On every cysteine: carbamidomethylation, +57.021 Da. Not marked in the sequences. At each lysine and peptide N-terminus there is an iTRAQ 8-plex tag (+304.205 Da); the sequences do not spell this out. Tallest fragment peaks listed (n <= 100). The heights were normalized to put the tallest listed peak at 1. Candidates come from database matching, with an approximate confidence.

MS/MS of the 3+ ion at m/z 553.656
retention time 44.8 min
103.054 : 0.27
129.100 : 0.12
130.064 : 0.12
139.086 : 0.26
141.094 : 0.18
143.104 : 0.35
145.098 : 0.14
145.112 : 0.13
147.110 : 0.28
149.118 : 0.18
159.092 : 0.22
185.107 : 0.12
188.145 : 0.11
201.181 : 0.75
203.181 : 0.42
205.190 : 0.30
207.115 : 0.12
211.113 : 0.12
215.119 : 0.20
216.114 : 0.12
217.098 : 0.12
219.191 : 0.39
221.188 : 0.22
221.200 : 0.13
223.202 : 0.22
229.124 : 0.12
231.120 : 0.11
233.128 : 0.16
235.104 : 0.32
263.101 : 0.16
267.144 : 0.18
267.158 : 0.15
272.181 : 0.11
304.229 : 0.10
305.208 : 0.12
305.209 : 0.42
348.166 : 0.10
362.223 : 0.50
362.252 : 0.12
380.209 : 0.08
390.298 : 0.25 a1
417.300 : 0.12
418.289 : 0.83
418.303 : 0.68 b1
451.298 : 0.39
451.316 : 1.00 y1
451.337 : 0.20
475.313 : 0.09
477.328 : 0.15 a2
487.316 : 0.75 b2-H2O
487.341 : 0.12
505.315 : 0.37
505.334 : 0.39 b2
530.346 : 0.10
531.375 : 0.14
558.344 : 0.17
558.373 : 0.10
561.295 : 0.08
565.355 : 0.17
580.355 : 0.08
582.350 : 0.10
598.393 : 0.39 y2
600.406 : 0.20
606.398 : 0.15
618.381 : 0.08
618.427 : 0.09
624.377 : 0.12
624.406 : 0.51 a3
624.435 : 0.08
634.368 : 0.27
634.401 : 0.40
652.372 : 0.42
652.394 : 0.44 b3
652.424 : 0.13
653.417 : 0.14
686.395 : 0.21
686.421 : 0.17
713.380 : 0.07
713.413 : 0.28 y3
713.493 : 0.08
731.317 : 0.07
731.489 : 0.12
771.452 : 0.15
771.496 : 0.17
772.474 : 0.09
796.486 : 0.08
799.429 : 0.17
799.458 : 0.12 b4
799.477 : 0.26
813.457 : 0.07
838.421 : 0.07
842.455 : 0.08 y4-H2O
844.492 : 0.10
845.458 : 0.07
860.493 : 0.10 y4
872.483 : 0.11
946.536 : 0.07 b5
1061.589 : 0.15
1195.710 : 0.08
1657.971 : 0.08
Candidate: LSFFFDFK, fairly high, 90%
Mods: only the fixed ones; Formula: C69[13C]14H119N15[15N]2O18; Bonds covered: 7 of 7; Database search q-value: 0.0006; Protein: Fatty acid synthase (FASN, A0ABI7YDG3); Residues: 297-304; Protein's organism: Felis catus; Observed mass: 1657.946 Da; Residues the ladder does not order: none

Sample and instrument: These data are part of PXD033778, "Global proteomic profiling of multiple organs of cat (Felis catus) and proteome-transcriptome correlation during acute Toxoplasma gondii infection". Sample organism: Felis catus. The sample: time: 7 days post-infection. The proteins underwent trypsin digestion. Instrument of acquisition: TripleTOF 5600.